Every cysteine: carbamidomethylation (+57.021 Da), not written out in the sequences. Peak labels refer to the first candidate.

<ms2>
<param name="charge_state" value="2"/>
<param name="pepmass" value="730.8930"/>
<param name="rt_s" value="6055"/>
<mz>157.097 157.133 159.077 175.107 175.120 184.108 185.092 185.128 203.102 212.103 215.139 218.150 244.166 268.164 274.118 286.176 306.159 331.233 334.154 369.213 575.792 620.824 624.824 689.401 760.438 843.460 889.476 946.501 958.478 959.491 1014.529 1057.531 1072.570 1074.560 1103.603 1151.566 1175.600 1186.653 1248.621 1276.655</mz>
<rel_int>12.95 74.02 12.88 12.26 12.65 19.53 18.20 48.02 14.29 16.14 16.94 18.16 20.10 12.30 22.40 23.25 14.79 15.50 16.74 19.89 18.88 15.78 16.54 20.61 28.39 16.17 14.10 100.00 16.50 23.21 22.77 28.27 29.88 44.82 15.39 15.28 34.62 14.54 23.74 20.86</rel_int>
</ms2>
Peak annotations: 218.150: y2+; 331.233: y3+; 689.401: y6+; 760.438: y7+; 889.476: y8+; 946.501: y9+; 1074.560: y10+; 1175.600: y11+; 1276.655: y12+; 185.128: b2+; 286.176: b3+; 1057.531: y10-NH3+; 268.164: b3-H2O+; 369.213: b4-H2O+; 157.133: a2+; 175.107: TT-CO internal; 185.092: TT-H2O internal; 203.102: TT internal; 215.139: IT internal
Proposed sequence: AITTQGEAMNLLAK (confidence 0.99)
Formula: C62H109N17O21S
Mass error: +0.7 ppm
Explained intensity: 60%
Taxon: Aquifex aeolicus
Neutral mass: 1459.771 Da
Termini: one end was not made by the enzyme

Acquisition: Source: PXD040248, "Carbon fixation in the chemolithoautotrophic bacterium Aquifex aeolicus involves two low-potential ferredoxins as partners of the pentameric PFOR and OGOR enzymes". The material is from Aquifex aeolicus. Recorded for this sample: strain: VF5; material: cells; medium: SME mineral medium with thiosulfate under H2/CO2; time: late exponential phase; extract: total protein extract (5% SDS), S-Trap digestion. The protease here was trypsin. Spectra were acquired by HCD fragmentation; the instrument was Q Exactive.